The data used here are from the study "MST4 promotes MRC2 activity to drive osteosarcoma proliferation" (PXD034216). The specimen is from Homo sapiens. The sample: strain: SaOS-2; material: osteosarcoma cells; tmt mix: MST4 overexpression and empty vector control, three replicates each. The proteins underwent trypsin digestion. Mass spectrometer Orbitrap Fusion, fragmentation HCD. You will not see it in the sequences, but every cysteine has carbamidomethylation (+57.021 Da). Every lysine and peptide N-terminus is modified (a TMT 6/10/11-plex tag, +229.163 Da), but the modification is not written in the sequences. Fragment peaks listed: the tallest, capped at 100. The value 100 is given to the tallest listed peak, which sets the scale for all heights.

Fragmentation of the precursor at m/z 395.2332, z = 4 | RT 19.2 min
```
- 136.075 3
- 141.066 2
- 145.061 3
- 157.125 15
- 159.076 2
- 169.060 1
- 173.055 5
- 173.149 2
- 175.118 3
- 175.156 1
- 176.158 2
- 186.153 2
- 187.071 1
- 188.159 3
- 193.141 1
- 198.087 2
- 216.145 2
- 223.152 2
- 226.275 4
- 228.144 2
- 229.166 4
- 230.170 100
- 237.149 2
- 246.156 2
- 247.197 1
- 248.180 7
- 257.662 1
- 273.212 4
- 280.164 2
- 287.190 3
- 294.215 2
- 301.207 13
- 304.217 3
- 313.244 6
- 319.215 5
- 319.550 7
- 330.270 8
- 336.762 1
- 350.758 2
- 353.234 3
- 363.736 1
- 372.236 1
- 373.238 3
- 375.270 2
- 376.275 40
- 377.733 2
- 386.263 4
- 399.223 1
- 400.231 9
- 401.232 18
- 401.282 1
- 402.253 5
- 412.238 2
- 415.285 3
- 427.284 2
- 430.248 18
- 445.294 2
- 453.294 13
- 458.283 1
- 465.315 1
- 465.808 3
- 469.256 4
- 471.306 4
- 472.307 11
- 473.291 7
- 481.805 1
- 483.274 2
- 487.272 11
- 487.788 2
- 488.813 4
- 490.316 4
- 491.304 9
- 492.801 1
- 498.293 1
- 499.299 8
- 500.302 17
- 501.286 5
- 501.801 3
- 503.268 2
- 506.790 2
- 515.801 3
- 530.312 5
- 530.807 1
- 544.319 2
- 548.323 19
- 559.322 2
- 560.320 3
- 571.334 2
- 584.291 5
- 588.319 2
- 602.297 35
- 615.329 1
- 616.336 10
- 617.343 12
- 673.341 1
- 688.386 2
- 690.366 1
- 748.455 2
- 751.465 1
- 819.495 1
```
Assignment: AEGDAKGDK (prob. 99%)
Monoisotopic mass: 1576.9029 Da | Error: +0.5 ppm | Cleavages seen: 8 of 8 | Source protein: Non-histone chromosomal protein HMG-17 (HMGN2, P05204) | Location: 6-14 | Protein's organism: Homo sapiens | Measured neutral mass: 1576.904 Da | Stretches of unproven order: none
Fragment matches: cleaved tag (230.17) | y2-H2O^2 (237.15) | y2^2 (246.16) | a1 (273.21) | b1 (301.21) | y1 (376.28) | a2 (402.25) | b2-H2O (412.24) | b2 (430.25) | y4^2 (453.29) | b3-H2O (469.26) | y2-H2O (473.29) | b3 (487.27) | y5^2 (488.81) | y2 (491.30) | b6-H2O^2 (506.79) | b6^2 (515.80) | y3-H2O (530.31) | b7^2 (544.32) | y3 (548.32) | b4-H2O (584.29) | b4 (602.30) | b5 (673.34)